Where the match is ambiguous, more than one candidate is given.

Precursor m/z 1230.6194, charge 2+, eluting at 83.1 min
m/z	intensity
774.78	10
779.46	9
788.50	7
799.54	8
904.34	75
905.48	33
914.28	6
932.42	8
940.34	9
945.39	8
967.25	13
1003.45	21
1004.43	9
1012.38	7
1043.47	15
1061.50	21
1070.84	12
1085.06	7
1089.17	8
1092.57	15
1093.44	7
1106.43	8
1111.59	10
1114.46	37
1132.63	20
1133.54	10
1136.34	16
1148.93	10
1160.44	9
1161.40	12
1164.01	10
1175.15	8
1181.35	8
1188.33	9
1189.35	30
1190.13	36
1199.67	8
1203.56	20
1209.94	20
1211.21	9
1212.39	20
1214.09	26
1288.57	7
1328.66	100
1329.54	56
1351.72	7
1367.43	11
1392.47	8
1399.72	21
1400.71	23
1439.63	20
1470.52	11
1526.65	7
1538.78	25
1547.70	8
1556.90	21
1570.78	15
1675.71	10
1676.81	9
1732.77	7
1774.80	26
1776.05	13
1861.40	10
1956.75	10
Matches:
1) LGSEVTVVEFAPDIVPSMDGEIR (confidence 90%)
Mods: none; Calculated monoisotopic mass: 2459.2254 Da; Backbone bonds with an ion: 7 of 22; Precursor neutral mass: 2459.224 Da; Order not fixed by the main ion series: L1-V7, P12-I14, P16-R23
Peak labels:
774.78	10	?
779.46	9	?
788.50	7	?
799.54	8	?
904.34	75	y8
905.48	33	y8 13C
914.28	6	b9
932.42	8	?
940.34	9	?
945.39	8	?
967.25	13	?
1003.45	21	y9
1004.43	9	y9 13C
1012.38	7	?
1043.47	15	b10-H2O
1061.50	21	b10
1070.84	12	?
1085.06	7	?
1089.17	8	?
1092.57	15	?
1093.44	7	?
1106.43	8	?
1111.59	10	?
1114.46	37	?
1132.63	20	b11
1133.54	10	b11 13C
1136.34	16	?
1148.93	10	?
1160.44	9	?
1161.40	12	?
1164.01	10	?
1175.15	8	?
1181.35	8	?
1188.33	9	?
1189.35	30	?
1190.13	36	?
1199.67	8	?
1203.56	20	?
1209.94	20	?
1211.21	9	?
1212.39	20	?
1214.09	26	?
1288.57	7	?
1328.66	100	y12
1329.54	56	y12 13C
1351.72	7	?
1367.43	11	?
1392.47	8	?
1399.72	21	y13
1400.71	23	y13 13C
1439.63	20	b14-H2O
1470.52	11	?
1526.65	7	?
1538.78	25	b15-H2O
1547.70	8	?
1556.90	21	b15
1570.78	15	?
1675.71	10	y15
1676.81	9	y15 13C
1732.77	7	?
1774.80	26	y16
1776.05	13	?
1861.40	10	?
1956.75	10	?

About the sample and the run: Peptides were generated by digestion with trypsin. Fragmentation | CID. Fragment m/z values are accurate only to about 0.5.